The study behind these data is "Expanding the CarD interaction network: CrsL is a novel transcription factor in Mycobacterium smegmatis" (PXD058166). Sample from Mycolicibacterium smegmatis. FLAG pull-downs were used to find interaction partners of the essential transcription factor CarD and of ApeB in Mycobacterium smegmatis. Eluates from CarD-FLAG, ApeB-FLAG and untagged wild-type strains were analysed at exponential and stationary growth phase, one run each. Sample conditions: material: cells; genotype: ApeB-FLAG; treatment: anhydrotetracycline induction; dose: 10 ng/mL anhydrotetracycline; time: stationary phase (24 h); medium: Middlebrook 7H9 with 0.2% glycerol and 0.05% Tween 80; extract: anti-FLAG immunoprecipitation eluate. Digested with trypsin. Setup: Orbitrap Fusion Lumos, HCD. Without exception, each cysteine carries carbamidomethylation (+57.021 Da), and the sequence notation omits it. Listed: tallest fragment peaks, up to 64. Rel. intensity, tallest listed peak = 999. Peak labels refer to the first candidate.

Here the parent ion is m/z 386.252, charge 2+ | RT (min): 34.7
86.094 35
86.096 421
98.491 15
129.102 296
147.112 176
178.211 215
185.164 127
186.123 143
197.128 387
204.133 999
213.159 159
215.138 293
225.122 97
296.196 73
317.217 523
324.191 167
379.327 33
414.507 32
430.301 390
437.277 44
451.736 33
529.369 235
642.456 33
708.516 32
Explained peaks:
mz,ion
204.133,y2
317.217,y3
86.096,Imm-L/I
430.301,y4
129.102,y1-H2O
215.138,a2
529.369,y5
147.112,y1
324.191,b3-H2O
213.159,internal LV
186.123,y2-H2O
185.164,internal LV-CO
225.122,b2-H2O
437.277,b4-H2O
642.456,y6
Proposed peptide: ELVLIGK
Chance of being right: 99%
Molecular formula: C36H66N8O10; Calculated mass: 770.4902 Da; Matched intensity: 83%; Backbone bonds with an ion: 6 of 6; Measured neutral mass: 770.489 Da; Stretches of unproven order: none